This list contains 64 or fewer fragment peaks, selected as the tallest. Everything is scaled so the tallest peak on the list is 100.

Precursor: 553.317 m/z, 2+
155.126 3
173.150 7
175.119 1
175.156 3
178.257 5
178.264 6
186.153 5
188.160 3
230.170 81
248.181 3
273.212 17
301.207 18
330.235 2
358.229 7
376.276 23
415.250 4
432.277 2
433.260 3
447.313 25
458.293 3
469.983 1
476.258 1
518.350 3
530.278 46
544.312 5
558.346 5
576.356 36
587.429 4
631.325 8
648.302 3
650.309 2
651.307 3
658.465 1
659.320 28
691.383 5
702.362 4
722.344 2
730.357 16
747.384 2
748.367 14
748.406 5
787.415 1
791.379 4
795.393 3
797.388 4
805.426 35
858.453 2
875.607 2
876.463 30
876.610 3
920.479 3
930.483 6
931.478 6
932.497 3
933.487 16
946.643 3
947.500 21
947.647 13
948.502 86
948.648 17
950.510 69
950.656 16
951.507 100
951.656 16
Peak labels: 230.17 -> intact tag, 273.21 -> a1, 301.21 -> b1, 330.24 -> a2, 358.23 -> b2, 376.28 -> y1, 415.25 -> b3, 447.31 -> y2, 530.28 -> b4, 544.31 -> parent-18^2+, 558.35 -> y3-18, 576.36 -> y3, 631.33 -> a5, 659.32 -> b5, 691.38 -> y4, 702.36 -> a6, 730.36 -> b6, 748.41 -> y5, 787.42 -> y6-18, 805.43 -> y6
Best match: (+229.16)-AGGDEAK(+229.16)
Estimated probability: 99%
Mods: a TMT 6/10/11-plex tag on the N-terminus and a TMT 6/10/11-plex tag on K7 | Calculated monoisotopic mass: 1104.6181 Da | Matched intensity: 43% | Bonds covered: 6 of 6 | Residues whose order the peaks leave open: none

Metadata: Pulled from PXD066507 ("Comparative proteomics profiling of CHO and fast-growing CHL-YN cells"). The sample is from Cricetulus griseus. Experimental condition: tmt channels: CHO-K1-IgG cells, CHL-YN-IgG cells, lung tissue (triplicates); fraction: 23. Digest: trypsin. Instrument and fragmentation method: Orbitrap Fusion Lumos, HCD.